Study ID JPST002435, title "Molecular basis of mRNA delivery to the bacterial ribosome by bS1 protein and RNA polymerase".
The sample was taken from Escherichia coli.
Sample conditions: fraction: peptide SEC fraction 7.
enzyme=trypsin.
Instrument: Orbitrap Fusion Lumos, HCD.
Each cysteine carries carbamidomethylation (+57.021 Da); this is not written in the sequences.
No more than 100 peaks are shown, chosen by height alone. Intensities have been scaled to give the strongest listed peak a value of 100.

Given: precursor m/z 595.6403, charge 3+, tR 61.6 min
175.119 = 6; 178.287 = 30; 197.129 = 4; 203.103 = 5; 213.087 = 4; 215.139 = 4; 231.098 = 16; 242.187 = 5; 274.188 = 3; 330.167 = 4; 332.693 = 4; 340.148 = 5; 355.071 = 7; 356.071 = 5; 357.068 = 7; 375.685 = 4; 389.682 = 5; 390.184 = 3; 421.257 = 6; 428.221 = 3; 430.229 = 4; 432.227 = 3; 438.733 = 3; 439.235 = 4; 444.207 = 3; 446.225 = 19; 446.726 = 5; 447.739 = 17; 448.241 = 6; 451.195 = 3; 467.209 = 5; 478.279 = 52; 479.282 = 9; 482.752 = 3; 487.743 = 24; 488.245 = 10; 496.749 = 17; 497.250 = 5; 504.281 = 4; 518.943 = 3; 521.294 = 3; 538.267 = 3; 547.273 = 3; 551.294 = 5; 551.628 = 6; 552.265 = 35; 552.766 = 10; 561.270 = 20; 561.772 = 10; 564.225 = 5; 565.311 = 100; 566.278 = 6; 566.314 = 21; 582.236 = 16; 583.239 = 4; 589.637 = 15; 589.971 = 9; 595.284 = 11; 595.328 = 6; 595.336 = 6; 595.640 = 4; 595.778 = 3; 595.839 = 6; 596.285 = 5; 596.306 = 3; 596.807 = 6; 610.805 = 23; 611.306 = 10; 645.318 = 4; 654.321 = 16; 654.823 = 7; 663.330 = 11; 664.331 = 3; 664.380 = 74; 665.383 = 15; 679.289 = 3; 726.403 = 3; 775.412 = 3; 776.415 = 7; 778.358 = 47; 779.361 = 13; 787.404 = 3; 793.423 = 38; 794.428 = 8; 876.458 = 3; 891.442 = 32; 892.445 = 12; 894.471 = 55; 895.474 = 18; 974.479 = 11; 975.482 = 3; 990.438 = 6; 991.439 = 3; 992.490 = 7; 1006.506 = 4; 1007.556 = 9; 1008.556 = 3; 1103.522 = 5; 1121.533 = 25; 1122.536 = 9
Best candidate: DPHTMPVITEVSGFVR
How sure: confident, 99%
Also possible: none
Modified residues: none
Chemical formula: C79H125N21O24S
Bond coverage: 13 of 15
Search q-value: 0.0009
From protein: DNA-directed RNA polymerase subunit beta' (rpoC, P0A8T8)
Residues: 1021-1036
Protein's organism: Escherichia coli
Observed mass: 1783.899 Da
Cleavage: one end was not made by the enzyme
Peaks accounted for: y1 (175.12) | PV internal (197.13) | TE-CO internal (203.10) | b2 (213.09) | IT internal (215.14) | TE internal (231.10) | y2 (274.19) | TEV internal (330.17) | y6++ (332.69) | b6++ (340.15) | b7++ (389.68) | b7++ iso1 (390.18) | y3 (421.26) | y8-H2O++ (438.73) | b8++ (446.23) | b8++ iso1 (446.73) | y8++ (447.74) | y8++ iso1 (448.24) | b4 (451.20) | PHTM internal (467.21) | y4 (478.28) | y4 iso1 (479.28) | b9-H2O++ (487.74) | b9-H2O++ iso1 (488.25) | b9++ (496.75) | b9++ iso1 (497.25) | y9++ (504.28) | b10-H2O++ (552.27) | b10-H2O++ iso1 (552.77) | b10++ (561.27) | b10++ iso1 (561.77) | b5-H2O (564.23) | y5 (565.31) | y5 iso1 (566.31) | b5 (582.24) | b5 iso1 (583.24) | precursor-H2O+++ (589.64) | precursor-H2O+++ iso1 (589.97) | precursor+++ (595.64) | b11++ (610.81) | b11++ iso1 (611.31) | b12-H2O++ (645.32) | b12++ (654.32) | b12++ iso1 (654.82) | PHTMPV internal (663.33) | PHTMPV internal iso1 (664.33) | y6 (664.38) | y6 iso1 (665.38) | b6 (679.29) | y7-H2O (775.41) | b7 (778.36) | b7 iso1 (779.36) | y7 (793.42) | y7 iso1 (794.43) | y8-H2O (876.46) | b8 (891.44) | b8 iso1 (892.45) | y8 (894.47) | y8 iso1 (895.47) | b9-H2O (974.48) | b9-H2O iso1 (975.48) | b9 (992.49) | y9 (1007.56) | y9 iso1 (1008.56) | b10-H2O (1103.52) | b10 (1121.53) | b10 iso1 (1122.54)